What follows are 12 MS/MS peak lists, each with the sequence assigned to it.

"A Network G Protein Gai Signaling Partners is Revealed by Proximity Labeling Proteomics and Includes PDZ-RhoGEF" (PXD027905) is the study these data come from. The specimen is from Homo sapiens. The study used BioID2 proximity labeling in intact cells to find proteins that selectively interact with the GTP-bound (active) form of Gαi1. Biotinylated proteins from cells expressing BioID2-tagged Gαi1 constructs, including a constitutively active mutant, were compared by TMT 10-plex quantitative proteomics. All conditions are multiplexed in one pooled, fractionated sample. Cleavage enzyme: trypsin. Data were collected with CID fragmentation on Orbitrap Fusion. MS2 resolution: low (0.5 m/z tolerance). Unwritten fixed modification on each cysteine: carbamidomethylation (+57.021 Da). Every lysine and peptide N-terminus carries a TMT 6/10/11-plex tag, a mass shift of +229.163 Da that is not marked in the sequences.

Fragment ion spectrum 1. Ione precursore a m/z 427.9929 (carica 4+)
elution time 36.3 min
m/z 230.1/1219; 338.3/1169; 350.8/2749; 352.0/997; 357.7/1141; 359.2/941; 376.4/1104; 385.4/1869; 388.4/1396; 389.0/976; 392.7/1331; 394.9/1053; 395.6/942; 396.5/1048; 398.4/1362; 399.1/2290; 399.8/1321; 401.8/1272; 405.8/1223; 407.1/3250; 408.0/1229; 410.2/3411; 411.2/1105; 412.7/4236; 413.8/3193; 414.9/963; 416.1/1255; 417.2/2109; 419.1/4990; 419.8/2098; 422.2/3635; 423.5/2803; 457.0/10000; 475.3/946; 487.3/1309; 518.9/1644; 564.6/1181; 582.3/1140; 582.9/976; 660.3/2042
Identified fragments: 457.0 y6(2+), 399.1 b7(2+), 660.3 b6, 582.3 y9(2+), 376.4 y1, 475.3 b3
Ranking:
* GSTAGGHGPERPK	very likely, 90%

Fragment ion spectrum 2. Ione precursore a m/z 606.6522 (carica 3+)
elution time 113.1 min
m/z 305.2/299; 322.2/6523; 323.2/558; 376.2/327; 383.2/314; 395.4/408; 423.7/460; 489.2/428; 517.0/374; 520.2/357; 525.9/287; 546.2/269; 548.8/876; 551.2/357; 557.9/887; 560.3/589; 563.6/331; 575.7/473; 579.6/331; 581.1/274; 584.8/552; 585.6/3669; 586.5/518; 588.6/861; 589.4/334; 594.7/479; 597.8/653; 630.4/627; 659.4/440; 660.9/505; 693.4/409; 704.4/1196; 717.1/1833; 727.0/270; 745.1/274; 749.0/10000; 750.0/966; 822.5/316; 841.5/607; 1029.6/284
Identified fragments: 749.0 b12(2+), 322.2 y2, 704.4 y6, 557.9 b8(2+), 548.8 b8-18(2+), 630.4 b4, 841.5 y7, 594.7 y10(2+), 822.5 b13(2+), 305.2 y2-17
Ranking:
* LTADM(+15.99)ISHPLGDFR	very likely, 90%

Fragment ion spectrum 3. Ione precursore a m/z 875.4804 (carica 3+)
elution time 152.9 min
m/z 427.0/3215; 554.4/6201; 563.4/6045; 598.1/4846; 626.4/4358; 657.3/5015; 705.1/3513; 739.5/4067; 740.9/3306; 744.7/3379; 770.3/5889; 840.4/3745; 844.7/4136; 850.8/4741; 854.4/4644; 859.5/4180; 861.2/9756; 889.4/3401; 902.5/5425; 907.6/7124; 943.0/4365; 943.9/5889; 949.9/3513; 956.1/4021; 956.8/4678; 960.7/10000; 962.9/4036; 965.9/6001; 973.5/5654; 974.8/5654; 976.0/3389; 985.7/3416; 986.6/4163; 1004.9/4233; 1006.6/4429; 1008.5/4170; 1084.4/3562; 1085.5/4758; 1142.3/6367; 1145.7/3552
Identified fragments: 770.3 y6, 943.9 y17(2+), 657.3 y5, 1085.5 y9, 626.4 b4, 739.5 b5, 1145.7 b20(2+)
Ranking:
* LPSVLISSVSTLLEADLGQHCR	very likely, 90%

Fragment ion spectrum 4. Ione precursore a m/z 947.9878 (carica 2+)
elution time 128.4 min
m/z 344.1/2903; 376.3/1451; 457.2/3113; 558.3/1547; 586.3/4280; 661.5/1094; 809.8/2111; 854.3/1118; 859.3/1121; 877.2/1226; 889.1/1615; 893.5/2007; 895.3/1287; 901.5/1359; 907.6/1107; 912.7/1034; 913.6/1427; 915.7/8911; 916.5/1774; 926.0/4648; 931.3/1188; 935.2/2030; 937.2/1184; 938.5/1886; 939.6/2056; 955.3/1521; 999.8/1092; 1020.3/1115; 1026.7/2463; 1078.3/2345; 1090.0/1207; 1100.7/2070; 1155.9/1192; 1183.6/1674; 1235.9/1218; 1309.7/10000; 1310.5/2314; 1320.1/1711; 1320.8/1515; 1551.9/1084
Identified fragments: 1309.7 y10, 586.3 b3, 457.2 b2, 344.1 b1, 1026.7 y8, 1310.5 y10+i, 558.3 a3, 661.5 y5, 1551.9 y12
Ranking:
* NLEPWTTYCVQVR	very likely, 90%

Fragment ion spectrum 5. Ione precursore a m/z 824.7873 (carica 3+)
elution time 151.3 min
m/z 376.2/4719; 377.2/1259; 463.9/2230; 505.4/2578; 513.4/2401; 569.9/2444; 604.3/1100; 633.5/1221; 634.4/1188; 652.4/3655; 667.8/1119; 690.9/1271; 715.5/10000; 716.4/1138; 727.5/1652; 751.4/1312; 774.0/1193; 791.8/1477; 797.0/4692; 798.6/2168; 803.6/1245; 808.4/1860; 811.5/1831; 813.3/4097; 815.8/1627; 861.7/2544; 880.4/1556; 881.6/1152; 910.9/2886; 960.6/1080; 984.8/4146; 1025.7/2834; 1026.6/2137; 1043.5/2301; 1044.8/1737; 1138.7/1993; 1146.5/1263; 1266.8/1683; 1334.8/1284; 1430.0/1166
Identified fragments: 715.5 b11(2+), 376.2 y1, 797.0 b12(2+), 984.8 b15(2+), 652.4 y3, 910.9 b14(2+), 1025.7 b8, 505.4 y2, 861.7 b13(2+), 569.9 b9(2+), 513.4 b8(2+), 1043.5 y6, 463.9 b7(2+), 1026.6 b8+i, 1138.7 b9, 1266.8 b10, 727.5 b5, 880.4 y5, 751.4 y4, 1334.8 y8, 377.2 y1+i, 774.0 y10(2+), 667.8 y8(2+)
Ranking:
* VGDLLQAVLQYYEVM(+15.99)EK	near certain, 99%

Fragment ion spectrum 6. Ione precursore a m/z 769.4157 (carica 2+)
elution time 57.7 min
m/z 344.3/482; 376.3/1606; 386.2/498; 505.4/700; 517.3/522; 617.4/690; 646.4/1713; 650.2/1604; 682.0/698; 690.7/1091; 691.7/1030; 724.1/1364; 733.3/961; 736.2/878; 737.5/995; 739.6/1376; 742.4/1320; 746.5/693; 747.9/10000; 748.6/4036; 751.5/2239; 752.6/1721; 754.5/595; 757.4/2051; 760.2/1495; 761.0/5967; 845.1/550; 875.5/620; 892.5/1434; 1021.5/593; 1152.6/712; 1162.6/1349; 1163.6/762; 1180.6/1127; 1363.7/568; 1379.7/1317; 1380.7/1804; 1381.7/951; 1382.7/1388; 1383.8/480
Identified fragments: 757.4 b4-17, 646.4 b3, 376.3 y1, 760.2 p-18(2+), 892.5 y5, 1162.6 b7, 1163.6 b7+i, 1152.6 y7, 505.4 y2, 875.5 y5-17, 1021.5 y6, 517.3 b2, 386.2 b1
Ranking:
* RMEQCVEK	near certain, 98%

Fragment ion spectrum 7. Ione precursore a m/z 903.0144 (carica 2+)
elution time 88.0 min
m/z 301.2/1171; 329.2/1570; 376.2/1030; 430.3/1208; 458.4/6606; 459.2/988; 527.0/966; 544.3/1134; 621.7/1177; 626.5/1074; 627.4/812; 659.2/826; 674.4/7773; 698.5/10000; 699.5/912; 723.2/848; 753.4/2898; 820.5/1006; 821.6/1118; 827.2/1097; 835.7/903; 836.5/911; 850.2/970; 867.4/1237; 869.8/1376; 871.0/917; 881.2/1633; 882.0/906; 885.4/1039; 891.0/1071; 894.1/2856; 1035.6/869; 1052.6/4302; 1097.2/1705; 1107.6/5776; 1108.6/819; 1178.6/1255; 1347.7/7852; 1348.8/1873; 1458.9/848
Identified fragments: 698.5 y5, 1347.7 y11, 674.4 y11(2+), 458.4 b2, 1107.6 b8, 1052.6 y8, 753.4 b5, 894.1 p-18(2+), 1348.8 y11+i, 329.2 b1, 430.3 a2 or y2-17, 301.2 a1, 544.3 y3, 376.2 y1, 459.2 b2+i, 527.0 y8(2+), 699.5 y5+i, 1035.6 y8-17, 1458.9 y12-18, 1108.6 b8+i
Ranking:
* VEPPTPQEPGPAK	near certain, 99%

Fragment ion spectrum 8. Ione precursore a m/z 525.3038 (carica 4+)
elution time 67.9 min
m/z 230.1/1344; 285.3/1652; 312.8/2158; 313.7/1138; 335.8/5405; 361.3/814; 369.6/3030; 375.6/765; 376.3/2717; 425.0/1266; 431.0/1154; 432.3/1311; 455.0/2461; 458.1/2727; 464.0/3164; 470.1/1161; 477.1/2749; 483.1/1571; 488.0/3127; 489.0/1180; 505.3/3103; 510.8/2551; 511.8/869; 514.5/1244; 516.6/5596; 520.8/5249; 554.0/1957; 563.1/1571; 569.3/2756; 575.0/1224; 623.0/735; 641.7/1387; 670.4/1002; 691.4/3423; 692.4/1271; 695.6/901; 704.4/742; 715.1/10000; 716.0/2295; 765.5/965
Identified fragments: 715.1 y9(2+), 335.8 b4(2+), 520.8 p-18(4+), 691.4 y4, 488.0 y7(2+), 505.3 y2, 569.3 b3, 376.3 y1, 554.0 b6-18(2+), 285.3 b3(2+), 563.1 b6(2+), 432.3 b2, 692.4 y4+i, 670.4 b4, 765.5 y10(2+), 695.6 b9-18(2+), 375.6 b6(3+), 704.4 b9(2+)
Ranking:
* AMHTPKPSVGEEK	near certain, 99%

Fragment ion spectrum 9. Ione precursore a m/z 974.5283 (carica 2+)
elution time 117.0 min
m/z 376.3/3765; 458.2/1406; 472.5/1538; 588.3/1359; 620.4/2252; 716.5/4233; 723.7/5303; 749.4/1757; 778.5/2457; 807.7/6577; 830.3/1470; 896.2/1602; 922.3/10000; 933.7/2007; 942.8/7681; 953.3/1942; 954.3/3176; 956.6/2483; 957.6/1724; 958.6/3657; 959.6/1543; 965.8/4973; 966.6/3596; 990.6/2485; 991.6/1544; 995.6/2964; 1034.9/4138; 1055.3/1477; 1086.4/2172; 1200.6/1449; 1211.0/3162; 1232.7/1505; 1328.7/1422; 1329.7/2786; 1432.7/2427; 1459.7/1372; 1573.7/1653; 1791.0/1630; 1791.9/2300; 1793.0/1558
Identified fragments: 965.8 p-18(2+), 716.5 b4, 376.3 y1, 958.6 b6, 990.6 y7, 620.4 y3, 1086.4 b8, 933.7 y6, 749.4 y4, 991.6 y7+i, 959.6 b6+i, 1232.7 y9, 830.3 b5, 1328.7 b10, 458.2 b2, 1459.7 b11
Ranking:
* VEEENQGALEMIK	near certain, 99%

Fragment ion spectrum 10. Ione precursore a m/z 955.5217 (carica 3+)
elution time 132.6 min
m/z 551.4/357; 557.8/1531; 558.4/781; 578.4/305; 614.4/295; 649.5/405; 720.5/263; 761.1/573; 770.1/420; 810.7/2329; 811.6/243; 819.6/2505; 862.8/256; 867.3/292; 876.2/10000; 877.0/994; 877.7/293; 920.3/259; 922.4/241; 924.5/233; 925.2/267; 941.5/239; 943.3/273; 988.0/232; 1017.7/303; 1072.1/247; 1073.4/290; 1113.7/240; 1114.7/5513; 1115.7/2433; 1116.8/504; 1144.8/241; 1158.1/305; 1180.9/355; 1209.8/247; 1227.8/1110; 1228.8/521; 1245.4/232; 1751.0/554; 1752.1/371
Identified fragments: 876.2 b15(2+), 1114.7 y9, 819.6 b14(2+), 1115.7 y9+i, 810.7 b14-18(2+), 557.8 y9(2+), 1227.8 y10, 761.1 b13-18(2+), 1751.0 b15, 1228.8 y10+i, 770.1 b13(2+), 649.5 y4, 1752.1 b15+i, 551.4 b3, 578.4 y3, 1017.7 y8, 614.4 y10(2+), 1073.4 b19(2+), 720.5 y5, 924.5 b16(2+), 1245.4 b23(2+)
Ranking:
* AHLPLGQSNSCGSVLPPSLAAMAK	near certain, 99%

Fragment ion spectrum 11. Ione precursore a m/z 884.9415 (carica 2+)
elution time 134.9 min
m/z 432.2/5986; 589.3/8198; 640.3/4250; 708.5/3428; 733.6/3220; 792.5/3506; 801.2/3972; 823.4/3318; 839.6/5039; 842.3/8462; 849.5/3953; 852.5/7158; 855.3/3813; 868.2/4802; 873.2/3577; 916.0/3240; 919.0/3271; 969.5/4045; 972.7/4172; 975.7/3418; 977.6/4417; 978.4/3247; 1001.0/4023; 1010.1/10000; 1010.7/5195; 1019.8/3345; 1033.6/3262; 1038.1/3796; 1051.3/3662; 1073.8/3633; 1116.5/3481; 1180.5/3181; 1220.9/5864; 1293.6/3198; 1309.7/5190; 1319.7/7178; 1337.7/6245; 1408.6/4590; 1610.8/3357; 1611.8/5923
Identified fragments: 589.3 b3, 1319.7 b9-18, 1337.7 b9, 432.2 y3, 1309.7 y10, 1408.6 y11, 977.6 b6, 849.5 b5, 792.5 y6, 1033.6 y8, 978.4 b6+i, 1180.5 y9
Ranking:
* MVEFLQCTVPCR	near certain, 99%

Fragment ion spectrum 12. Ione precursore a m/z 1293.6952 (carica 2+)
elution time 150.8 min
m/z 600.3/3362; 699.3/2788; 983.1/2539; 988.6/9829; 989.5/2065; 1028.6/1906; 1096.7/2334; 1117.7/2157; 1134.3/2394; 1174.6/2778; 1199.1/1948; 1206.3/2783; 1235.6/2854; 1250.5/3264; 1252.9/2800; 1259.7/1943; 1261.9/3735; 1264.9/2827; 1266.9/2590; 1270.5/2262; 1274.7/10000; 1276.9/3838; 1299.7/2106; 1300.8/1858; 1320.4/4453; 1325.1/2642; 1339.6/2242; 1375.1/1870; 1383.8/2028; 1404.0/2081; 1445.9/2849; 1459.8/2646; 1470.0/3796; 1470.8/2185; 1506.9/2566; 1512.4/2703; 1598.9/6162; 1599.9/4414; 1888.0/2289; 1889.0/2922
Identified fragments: 988.6 b7, 1598.9 y15, 1599.9 y15+i, 1470.0 y14, 600.3 b3, 1889.0 y18+i, 1445.9 b12, 699.3 b4, 1174.6 b9, 1888.0 y18, 1117.7 b8, 1299.7 y12, 989.5 b7+i, 1259.7 a10, 1028.6 y9, 1300.8 y12+i
Ranking:
* LEQVSSDEGIGTLAENLLEALR	very likely, 90%